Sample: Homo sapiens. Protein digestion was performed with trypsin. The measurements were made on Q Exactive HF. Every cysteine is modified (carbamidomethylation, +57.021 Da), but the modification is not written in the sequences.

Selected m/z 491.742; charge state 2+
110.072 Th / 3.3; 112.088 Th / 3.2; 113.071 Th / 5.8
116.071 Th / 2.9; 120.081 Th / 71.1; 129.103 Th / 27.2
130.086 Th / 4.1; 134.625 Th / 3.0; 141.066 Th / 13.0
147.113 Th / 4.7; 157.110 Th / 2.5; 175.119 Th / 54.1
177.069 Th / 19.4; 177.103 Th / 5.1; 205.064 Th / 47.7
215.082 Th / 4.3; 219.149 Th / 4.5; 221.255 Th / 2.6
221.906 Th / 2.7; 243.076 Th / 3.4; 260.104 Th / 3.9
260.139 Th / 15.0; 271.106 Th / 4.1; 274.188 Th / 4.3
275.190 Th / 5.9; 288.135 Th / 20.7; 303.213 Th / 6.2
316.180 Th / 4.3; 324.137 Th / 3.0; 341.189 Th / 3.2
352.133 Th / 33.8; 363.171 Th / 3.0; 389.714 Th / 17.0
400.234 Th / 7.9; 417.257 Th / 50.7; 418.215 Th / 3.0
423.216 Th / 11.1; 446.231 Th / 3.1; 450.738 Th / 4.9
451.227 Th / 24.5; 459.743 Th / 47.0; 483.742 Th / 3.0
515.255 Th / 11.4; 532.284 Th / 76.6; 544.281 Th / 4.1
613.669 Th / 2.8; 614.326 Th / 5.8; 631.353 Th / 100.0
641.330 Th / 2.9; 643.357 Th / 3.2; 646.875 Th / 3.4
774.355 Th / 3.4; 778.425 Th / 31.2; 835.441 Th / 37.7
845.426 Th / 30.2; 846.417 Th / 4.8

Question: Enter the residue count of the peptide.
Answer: 8 residues in total.

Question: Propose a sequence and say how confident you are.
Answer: M[+15.9949]GFVDNKR
Probability correct: 99%

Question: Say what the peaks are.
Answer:
112.088 → imm. R-17
120.081 → imm. F
141.066 → b2-64
157.110 → y1-18
175.119 → y1
177.069 → a2
205.064 → b2
288.135 → b3-64
303.213 → y2
316.180 → y5^2
324.137 → a3
352.133 → b3
389.714 → y6^2
400.234 → y3-17
417.257 → y3
459.743 → p-64^2
515.255 → y4-17
532.284 → y4
614.326 → y5-17
631.353 → y5
778.425 → y6
835.441 → y7

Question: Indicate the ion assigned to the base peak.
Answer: The ion y5 accounts for m/z 631.353: the last 5 residues (VDNKR), charge 1+.

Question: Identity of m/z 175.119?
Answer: The peak at m/z 175.119 is the ion y1, which here means the last residue (R), charge 1+.

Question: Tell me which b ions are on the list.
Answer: b2 and b3.